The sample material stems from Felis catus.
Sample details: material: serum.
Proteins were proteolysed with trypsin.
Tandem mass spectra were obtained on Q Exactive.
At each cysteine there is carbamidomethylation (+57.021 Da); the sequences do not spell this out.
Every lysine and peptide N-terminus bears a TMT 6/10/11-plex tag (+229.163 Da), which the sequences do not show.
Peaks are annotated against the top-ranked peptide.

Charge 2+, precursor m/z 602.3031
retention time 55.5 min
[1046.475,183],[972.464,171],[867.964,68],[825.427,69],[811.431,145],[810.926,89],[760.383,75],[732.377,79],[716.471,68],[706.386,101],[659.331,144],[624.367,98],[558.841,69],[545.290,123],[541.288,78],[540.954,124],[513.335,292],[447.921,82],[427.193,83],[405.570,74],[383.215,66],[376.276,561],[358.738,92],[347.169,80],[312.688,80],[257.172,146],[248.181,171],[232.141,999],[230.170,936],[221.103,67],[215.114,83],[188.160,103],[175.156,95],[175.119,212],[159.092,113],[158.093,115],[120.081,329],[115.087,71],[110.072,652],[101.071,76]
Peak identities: 158.093 [y1-NH3] | 159.092 [imm. W] | 175.119 [y1] | 215.114 [y2-NH3] | 230.170 [cleaved tag] | 232.141 [y2] | 347.169 [y3] | 427.193 [y4-NH3] | 545.290 [b2] | 659.331 [b3] | 760.383 [b4] | 972.464 [b6]
Candidates:
* WENTPN(deam)GR	99%
Modified residues: deamidation on N6 | Elemental formula: C49[13C]4H79N14[15N]O17 | Theoretical neutral mass: 1202.5883 Da | Mass error: +2.8 ppm | Matched intensity: 43% | Species: Felis catus | Neutral mass: 1202.592 Da | Stretches of unproven order: W1-E2